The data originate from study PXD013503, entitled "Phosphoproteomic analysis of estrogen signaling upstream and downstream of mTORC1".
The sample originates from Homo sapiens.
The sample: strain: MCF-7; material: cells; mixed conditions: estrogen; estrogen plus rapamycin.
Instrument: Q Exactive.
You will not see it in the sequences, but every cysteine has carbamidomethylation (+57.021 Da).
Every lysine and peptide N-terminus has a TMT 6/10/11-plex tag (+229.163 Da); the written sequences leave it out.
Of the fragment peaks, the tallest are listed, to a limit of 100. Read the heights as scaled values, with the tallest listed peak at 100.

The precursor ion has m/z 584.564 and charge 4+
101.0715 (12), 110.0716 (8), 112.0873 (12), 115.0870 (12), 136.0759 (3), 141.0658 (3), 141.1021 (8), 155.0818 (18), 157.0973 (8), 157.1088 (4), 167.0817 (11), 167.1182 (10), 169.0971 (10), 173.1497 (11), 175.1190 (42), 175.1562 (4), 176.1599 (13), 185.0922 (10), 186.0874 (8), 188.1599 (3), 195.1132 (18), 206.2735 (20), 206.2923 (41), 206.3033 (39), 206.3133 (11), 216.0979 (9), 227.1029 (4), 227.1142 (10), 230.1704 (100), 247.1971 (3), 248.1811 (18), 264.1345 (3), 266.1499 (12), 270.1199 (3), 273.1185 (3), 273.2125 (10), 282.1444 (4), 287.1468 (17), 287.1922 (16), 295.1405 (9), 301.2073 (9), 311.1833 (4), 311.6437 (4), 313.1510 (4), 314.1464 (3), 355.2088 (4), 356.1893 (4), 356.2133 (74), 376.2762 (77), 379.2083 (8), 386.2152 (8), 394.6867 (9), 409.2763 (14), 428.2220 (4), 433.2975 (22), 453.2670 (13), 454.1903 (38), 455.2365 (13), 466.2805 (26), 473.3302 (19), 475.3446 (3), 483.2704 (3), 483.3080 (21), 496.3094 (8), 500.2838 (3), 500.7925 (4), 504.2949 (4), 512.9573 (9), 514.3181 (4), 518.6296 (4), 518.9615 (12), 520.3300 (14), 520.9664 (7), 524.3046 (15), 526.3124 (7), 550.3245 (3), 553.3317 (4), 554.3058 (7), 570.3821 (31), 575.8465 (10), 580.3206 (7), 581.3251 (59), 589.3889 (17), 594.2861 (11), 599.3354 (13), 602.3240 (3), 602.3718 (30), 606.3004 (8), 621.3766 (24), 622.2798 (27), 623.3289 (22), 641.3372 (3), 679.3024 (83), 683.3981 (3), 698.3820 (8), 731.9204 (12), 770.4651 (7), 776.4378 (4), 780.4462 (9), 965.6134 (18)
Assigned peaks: 376.28 y1, 473.33 y2, 570.38 y3, 965.61 y7, 483.31 y7++, 575.85 y9++, 683.40 y11++, 731.92 y12++, 780.45 y13++, 287.19 b1, 454.19 b2, 622.28 b4, 679.30 b5, 356.21 b2-H3PO4, 453.27 b3-H3PO4, 524.30 b4-H3PO4, 581.33 b5-H3PO4, 594.29 a4, 264.13 internal-PPS-H2O, 273.12 internal-SQG, 282.14 internal-PPS, 295.14 internal-PSQ-H2O, 313.15 internal-PSQ, 314.15 internal-QGQ, 101.07 immonium Q, 112.09 immonium R-NH3, 230.17 cleaved tag
Suggested sequence: GS(ph)PAGPPPSQGQPAARPPK (confidence 99%)
Modifications: phosphorylation on S2; Calculated monoisotopic mass: 2334.2251 Da; Cleavages seen: 12 of 18; From protein: Protein cramped-like (CRAMP1, Q96RY5); Residues: 644-662; Species: Homo sapiens; Measured neutral mass: 2334.227 Da; Residues the ladder does not order: P3-A4, S9-Q10, G11-Q12, P13-R16